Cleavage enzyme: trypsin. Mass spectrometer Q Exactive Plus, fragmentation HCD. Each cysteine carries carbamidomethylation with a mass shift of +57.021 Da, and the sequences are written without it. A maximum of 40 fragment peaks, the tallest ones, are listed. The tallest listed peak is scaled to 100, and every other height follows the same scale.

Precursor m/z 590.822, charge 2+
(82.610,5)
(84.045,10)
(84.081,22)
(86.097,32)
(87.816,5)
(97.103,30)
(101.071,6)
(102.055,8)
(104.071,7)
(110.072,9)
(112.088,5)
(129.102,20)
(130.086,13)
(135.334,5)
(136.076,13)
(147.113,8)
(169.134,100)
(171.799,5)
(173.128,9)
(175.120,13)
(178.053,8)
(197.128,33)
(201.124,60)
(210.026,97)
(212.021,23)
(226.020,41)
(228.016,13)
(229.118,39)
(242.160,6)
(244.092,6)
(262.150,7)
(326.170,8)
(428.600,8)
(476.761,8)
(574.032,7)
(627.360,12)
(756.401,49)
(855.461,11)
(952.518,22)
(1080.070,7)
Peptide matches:
  VEPVEGSLQSK[Label:13C(6)15N(2)] (prob. 0.99)
Modifications: a heavy SILAC label on K11
Calculated mass: 1179.6227 Da
Share of listed intensity explained: 35%
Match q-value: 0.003
Measured neutral mass: 1179.629 Da
Stretches of unproven order: V1-E2, G6-Q9, S10-K11
Identified fragments: immonium E-H2O 84.045 | immonium L/I 86.097 | immonium Q 101.071 | immonium E 102.055 | a2 201.124 | b2 229.118 | y2 242.160 | b3 326.170 | y9^2 476.761 | y6 627.360 | y7 756.401 | y8 855.461 | y9 952.518